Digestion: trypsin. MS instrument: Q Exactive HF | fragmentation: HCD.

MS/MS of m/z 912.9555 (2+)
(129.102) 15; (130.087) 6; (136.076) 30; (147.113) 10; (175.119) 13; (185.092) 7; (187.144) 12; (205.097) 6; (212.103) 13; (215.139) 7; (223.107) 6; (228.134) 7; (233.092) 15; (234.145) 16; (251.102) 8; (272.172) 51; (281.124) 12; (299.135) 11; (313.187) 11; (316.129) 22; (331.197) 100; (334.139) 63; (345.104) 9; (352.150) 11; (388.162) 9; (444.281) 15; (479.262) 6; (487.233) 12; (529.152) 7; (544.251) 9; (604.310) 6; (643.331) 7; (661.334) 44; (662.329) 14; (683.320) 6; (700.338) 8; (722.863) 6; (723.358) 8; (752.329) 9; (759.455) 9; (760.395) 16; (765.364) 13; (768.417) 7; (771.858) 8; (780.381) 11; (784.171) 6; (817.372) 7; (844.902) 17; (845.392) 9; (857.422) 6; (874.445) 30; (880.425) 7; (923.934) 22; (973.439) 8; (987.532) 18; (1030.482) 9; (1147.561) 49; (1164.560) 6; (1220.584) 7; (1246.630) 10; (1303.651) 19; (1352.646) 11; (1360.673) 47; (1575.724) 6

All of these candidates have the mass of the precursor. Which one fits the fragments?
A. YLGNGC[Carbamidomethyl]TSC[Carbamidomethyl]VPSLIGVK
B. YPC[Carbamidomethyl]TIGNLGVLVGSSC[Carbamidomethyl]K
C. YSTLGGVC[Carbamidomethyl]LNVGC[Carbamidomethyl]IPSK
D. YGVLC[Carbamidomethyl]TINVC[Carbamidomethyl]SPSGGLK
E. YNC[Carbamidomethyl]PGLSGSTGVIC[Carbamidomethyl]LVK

Answer: C
Count the b and y ions that match: 1 for A, 1 for B, 15 for C, 1 for D and 1 for E.

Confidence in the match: 99%
Fragment assignments:
  129.10 y1-H2O
  130.09 y1-NH3
  136.08 imm(Y)
  147.11 y1
  185.09 internal PS
  187.14 internal TL-CO
  215.14 internal TL
  223.11 a2
  228.13 internal LN
  233.09 b2-H2O
  234.15 y2
  251.10 b2
  313.19 y3-H2O
  331.20 y3
  334.14 b3-H2O
  352.15 b3
  444.28 y4
  487.23 internal VC[Carbamidomethyl]LN
  604.31 y5
  661.33 y6
  760.40 y7
  857.42 y8-NH3
  874.45 y8
  987.53 y9
  1147.56 y10
  1246.63 y11
  1303.65 y12
  1360.67 y13